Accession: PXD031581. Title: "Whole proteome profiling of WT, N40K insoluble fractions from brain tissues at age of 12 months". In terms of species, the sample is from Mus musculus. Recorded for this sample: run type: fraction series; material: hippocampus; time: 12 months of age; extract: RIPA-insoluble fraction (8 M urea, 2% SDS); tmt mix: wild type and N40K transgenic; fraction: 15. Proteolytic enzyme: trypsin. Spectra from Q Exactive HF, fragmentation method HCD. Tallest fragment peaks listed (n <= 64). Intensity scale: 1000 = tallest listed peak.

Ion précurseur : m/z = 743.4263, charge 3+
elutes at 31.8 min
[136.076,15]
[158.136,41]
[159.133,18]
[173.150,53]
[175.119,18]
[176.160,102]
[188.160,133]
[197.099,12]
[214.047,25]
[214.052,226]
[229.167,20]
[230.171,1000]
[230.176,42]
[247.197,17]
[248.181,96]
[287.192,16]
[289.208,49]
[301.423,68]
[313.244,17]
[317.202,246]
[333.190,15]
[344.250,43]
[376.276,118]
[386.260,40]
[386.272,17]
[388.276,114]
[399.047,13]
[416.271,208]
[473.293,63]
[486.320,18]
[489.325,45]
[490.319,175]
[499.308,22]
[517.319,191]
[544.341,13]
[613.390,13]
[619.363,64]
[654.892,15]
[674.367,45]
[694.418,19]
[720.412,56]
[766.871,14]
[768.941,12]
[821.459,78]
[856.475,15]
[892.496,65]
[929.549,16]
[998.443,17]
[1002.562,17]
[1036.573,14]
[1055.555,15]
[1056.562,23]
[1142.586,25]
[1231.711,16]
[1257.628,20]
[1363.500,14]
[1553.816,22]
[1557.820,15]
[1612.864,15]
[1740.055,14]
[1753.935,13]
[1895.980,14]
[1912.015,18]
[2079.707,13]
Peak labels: 376.276 y1, 490.319 y2, 619.363 y3, 720.412 y4, 821.459 y5, 892.496 y6, 1055.555 y7, 1142.586 y8, 317.202 b1, 416.271 b2, 517.319 b3, 486.320 b5^2, 473.293 y2-17, 499.308 b3-18, 289.208 a1, 388.276 a2, 489.325 a3, 136.076 Y immonium, 230.171 tag ion, 1056.562 y7 iso1
Possible identities:
  (tmt)-SVTPK(tmt)NSYATTENK(tmt) via the M+1 peak (fairly high, 90%)
  (tmt)-SVTPK(tmt)N(deam)SYATTENK(tmt) (very low, 10%)
Chemical formula: C89[13C]12H166N21[15N]3O31
Calculated mass: 2226.2464 Da
Backbone bonds with an ion: 12 of 13
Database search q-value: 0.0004
Protein: BAR/IMD domain-containing adapter protein 2 (Baiap2, Q8BKX1)
Taxon: Mus musculus
Residues the ladder does not order: P4-K5